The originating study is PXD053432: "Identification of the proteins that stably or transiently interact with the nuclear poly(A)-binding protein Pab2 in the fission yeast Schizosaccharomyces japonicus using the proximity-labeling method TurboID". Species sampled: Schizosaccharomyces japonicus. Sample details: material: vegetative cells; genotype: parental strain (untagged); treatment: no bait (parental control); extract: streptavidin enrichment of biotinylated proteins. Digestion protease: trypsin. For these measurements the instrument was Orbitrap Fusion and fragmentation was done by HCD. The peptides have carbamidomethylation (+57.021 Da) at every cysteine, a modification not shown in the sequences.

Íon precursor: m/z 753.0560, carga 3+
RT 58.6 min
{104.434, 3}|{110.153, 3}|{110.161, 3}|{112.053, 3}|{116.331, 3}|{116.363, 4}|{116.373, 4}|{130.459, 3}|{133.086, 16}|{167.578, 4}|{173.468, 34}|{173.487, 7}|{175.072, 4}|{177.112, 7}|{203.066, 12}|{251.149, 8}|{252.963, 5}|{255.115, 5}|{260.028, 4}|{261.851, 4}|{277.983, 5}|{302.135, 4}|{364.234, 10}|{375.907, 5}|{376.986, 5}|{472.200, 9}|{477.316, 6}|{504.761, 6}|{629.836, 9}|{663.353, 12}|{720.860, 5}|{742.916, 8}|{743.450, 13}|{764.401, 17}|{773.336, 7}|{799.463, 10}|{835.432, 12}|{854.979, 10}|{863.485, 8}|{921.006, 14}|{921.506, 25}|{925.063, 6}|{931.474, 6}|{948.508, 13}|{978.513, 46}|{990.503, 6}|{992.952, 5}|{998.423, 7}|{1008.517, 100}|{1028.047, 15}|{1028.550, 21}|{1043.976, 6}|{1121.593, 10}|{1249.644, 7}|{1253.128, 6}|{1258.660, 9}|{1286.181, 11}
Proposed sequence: SDVDDQLIIHIPFTGSVCLK
Confidence: 99%
Runners-up: none
Modifications: only the fixed ones
Elemental formula: C100H161N25O32S
Calculated mass: 2256.1460 Da
Share of listed intensity explained: 64%
Protein: Proteasome interacting protein (txc1, B6K5L4)
Residues: 62-81
Protein's organism: Schizosaccharomyces japonicus
Stretches of unproven order: S1-D2, P12-F13, G15-K20
Assigned peaks: 1008.52 y9 | 978.51 y17(2+) | 921.51 y16(2+) iso1 | 1028.55 y18(2+) iso1 | 764.40 y7 | 1028.05 y18(2+) | 921.01 y16(2+) | 663.35 y6 | 203.07 b2 | 1121.59 y10 | 799.46 y14(2+) | 364.23 internal-IIH | 854.98 y15-NH3(2+) | 1258.66 y11 | 629.84 y11(2+) | 472.20 internal-DDQL | 251.15 internal-IH | 863.49 y15(2+) | 742.92 y13(2+) | 773.34 b7 | 1249.64 b11 | 990.50 y9-H2O | 504.76 y9(2+) | 477.32 internal-LIIH | 175.07 a2 | 302.14 b3